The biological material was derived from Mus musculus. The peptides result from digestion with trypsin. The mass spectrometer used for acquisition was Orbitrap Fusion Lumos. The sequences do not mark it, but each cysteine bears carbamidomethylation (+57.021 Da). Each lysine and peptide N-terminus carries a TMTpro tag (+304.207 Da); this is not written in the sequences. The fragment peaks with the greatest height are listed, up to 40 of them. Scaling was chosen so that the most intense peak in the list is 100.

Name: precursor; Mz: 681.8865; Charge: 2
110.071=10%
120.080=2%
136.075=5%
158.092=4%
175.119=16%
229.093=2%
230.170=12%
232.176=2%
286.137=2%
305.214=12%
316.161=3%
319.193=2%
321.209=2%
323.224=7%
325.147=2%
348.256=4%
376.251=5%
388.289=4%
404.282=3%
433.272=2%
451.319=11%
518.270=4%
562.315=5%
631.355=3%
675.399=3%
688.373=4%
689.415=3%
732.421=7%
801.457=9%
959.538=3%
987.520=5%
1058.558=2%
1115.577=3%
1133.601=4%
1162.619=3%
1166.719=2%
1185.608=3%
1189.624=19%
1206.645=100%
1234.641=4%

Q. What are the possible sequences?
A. AGELGLGGAGTR, 99%

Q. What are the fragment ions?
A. 158.092 [y1-17]; 175.119 [y1]; 305.214 [cleaved tag]; 316.161 [y3-17]; 348.256 [a1]; 376.251 [b1]; 433.272 [b2]; 518.270 [y6]; 562.315 [b3]; 631.355 [y7]; 675.399 [b4]; 688.373 [y8]; 732.421 [b5]; 801.457 [y9]; 959.538 [b8]; 987.520 [y11]

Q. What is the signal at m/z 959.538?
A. It is b8 at m/z 959.538: the first 8 residues (AGELGLGG), charge 1+.

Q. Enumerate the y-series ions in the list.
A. y1, y6, y7, y8, y9 and y11.

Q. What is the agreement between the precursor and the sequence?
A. Calculation gives m/z 681.8867, hence an error of -0.2 ppm.

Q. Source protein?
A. Nuclear protein AMMECR1 (Ammecr1, Q9JHT5), residues 41 to 52.